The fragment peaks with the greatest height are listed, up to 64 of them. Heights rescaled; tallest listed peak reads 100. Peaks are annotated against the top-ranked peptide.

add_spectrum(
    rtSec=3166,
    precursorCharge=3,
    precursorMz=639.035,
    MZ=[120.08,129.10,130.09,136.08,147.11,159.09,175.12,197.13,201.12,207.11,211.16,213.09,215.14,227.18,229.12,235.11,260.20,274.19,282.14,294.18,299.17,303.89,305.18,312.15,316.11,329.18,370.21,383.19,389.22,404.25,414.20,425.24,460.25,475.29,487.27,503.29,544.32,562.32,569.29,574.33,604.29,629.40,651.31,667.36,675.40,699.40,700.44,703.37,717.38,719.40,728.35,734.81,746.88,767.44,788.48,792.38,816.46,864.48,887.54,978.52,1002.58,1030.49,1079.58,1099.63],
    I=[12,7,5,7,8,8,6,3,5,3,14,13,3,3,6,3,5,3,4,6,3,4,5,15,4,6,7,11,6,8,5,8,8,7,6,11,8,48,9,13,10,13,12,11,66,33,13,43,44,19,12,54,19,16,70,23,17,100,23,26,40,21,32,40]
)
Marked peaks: 147.11 [y1]; 305.18 [y3]; 404.25 [y4]; 475.29 [y5]; 562.32 [y6]; 675.40 [y7]; 788.48 [y8]; 887.54 [y9]; 1002.58 [y10]; 1099.63 [y11]; 329.18 [b3]; 717.38 [b7]; 816.46 [b8]; 129.10 [y1-H2O]; 130.09 [y1-NH3]; 544.32 [y6-H2O]; 312.15 [b3-NH3]; 383.19 [internal AVPD]; 389.22 [internal AGFL]; 425.24 [internal PDVI]; 120.08 [immonium F]
Proposed sequence: EKAGFLAVPDVIISAVGTK, probability 98%
PTMs: none
Molecular formula: C88H147N21O26
Share of listed intensity explained: 42%
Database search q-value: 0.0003
Protein: Sucrose phosphatase-like domain-containing protein (PPAR00522_LOCUS18702, A0A7S0YPN1)
Location: 309-327
Observed mass: 1914.083 Da
Order not shown by the fragments: E1-A3, G4-A7, G17-T18

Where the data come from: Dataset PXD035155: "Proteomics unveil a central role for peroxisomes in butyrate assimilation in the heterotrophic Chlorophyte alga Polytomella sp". The sample was taken from Polytomella sp. SAG 198.80. Sample details: strain: SAG 198.80; material: cells; medium: HBP medium with butyrate (1 gC/L); time: exponential growth phase. Proteolysis was carried out with trypsin. MS/MS acquired on Q Exactive HF.